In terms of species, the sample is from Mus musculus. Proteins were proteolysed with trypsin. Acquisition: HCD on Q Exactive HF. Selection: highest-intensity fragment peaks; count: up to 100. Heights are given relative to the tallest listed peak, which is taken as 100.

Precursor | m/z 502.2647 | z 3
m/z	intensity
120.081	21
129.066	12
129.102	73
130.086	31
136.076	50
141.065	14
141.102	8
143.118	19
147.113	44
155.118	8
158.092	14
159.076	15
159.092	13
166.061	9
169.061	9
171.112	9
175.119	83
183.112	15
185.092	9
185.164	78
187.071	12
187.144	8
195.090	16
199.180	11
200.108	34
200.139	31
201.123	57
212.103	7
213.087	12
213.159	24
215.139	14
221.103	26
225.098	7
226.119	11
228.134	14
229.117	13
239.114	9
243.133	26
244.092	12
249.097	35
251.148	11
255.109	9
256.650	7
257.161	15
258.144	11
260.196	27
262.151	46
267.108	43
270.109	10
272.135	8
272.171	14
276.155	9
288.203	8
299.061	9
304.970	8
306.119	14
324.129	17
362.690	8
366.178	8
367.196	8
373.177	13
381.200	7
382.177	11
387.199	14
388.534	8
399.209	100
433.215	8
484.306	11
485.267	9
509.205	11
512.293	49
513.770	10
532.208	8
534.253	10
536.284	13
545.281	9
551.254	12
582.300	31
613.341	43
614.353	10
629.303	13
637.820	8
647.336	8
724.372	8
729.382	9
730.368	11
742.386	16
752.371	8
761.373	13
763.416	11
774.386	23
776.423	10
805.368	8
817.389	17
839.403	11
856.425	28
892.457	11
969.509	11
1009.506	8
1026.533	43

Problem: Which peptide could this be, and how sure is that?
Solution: LVEHGLNETIHSR
Chance of being right: 99%

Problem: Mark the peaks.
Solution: y(3) = 399.209 | y(1) = 175.119 | a(2) = 185.164 | y(4) = 512.293 | y(2) = 262.151 | y(9) = 1026.533 | y(5) = 613.341 | y(3)++ = 200.108 | y(10)++ = 582.300 | y(7) = 856.425 | b(2) = 213.159 | internal EHG = 324.129 | y(6) = 742.386 | internal EHG-H2O = 306.119 | y(1)-NH3 = 158.092 | b(5) = 536.284 | y(7)-NH3 = 839.403 | b(8) = 892.457 | y(8) = 969.509 | b(7) = 763.416 | y(9)++ = 513.770 | b(10)-NH3++ = 545.281 | y(9)-NH3 = 1009.506 | y(10)+++ = 388.534 | y(6)-H2O = 724.372 | y(6)-H2O++ = 362.690 | internal VEH = 366.178 | y(11)-H2O++ = 637.820 | y(3)-H2O = 381.200 | y(4)++ = 256.650